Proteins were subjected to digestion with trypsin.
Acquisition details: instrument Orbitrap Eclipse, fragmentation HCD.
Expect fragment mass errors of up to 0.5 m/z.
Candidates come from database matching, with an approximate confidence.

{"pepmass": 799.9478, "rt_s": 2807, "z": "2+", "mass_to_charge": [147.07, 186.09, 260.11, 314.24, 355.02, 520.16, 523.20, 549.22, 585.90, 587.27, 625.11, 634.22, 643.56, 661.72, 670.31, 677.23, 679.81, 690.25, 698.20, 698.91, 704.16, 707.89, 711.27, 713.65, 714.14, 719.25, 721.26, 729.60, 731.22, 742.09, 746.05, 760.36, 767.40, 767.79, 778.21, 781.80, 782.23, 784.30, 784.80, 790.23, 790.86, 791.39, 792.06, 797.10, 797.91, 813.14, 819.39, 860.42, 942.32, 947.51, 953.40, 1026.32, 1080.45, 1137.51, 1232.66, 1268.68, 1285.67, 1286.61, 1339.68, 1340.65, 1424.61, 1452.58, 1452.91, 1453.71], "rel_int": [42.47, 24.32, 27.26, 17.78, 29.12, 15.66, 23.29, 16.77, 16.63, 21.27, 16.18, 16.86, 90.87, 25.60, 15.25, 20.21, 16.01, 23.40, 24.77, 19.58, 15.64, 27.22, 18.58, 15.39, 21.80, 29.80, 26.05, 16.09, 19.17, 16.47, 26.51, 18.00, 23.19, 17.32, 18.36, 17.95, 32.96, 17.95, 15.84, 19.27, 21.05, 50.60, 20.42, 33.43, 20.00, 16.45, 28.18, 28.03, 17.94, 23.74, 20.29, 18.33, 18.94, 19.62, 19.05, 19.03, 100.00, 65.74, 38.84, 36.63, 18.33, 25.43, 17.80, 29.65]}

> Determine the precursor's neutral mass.
1597.881 Da, the result of (m/z minus 1.00728) times 2.

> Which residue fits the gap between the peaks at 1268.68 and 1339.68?
Observed 71.00, residue mass 71.04, matched to alanine (A).

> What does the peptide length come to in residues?
The peptide is 15 residues long.

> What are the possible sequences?
GQQPEAIRTVTSALK
Confidence: almost certain

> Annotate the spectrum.
y1	147.07
b2	186.09
y2	260.11
b3 or y3-NH3	314.24
b5-NH3	523.20
y12(2+)	643.56
y7	719.25
prec-H2O(2+)	790.86
b10	1080.45
b12	1268.68
y12	1285.67
y12+i	1286.61
b13	1339.68
b13+i	1340.65
b14	1452.58

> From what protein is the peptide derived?
EH domain-containing protein 2 (EHD2, Q9NZN4), residues 12 to 26.

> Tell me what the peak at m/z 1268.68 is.
For m/z 1268.68, the assignment is b12: the first 12 residues (GQQPEAIRTVTS), charge 1+.

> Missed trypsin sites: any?
The sequence shows 1: after R8.